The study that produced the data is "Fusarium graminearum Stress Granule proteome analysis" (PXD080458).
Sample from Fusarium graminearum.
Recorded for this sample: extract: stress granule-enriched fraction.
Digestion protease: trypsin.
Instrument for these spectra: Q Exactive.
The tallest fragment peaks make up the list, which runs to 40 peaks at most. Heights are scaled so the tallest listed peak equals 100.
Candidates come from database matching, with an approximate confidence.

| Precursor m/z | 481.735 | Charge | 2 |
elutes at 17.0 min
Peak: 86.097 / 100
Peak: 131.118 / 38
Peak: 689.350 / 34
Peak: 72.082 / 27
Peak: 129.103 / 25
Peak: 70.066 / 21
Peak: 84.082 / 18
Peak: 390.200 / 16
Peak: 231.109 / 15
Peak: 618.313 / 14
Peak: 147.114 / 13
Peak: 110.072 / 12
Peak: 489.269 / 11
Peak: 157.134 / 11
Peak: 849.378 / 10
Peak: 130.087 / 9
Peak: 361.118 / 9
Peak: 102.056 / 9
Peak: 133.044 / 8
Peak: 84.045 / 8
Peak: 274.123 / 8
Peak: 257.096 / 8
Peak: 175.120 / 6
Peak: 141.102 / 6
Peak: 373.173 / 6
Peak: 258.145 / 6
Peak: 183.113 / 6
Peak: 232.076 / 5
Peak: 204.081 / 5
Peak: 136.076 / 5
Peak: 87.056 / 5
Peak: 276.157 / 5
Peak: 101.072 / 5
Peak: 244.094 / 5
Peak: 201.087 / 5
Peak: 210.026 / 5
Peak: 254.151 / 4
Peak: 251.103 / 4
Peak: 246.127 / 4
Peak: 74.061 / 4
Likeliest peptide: LC[Carbamidomethyl]AEVNEK, 99%
Formula: C39H67N11O15S; Monoisotopic mass: 961.4539 Da; Intensity explained: 71%; Cleavages seen: 7 of 7; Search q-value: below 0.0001; From protein: C-1-tetrahydrofolate synthase, cytoplasmic (FUG_LOCUS35022, A0A4U9EKP3); Position in protein: 19-26; Protein's organism: Gibberella zeae; Observed mass: 961.455 Da; Order not fixed by the main ion series: none
Ion assignments: 72.082: imm. V; 84.045: imm. E-H2O; 84.082: imm. K-NH3; 86.097: imm. L/I; 87.056: imm. N; 102.056: imm. E; 129.103: y1-H2O; 130.087: y1-NH3; 133.044: imm. C(cam); 147.114: y1; 201.087: int. AE; 204.081: int. C[Carbamidomethyl]A-CO; 232.076: int. C[Carbamidomethyl]A; 244.094: int. NE; 246.127: a2; 258.145: y2-H2O; 274.123: b2; 276.157: y2; 361.118: int. C[Carbamidomethyl]AE; 373.173: y3-NH3; 390.200: y3; 489.269: y4; 618.313: y5; 689.350: y6; 849.378: y7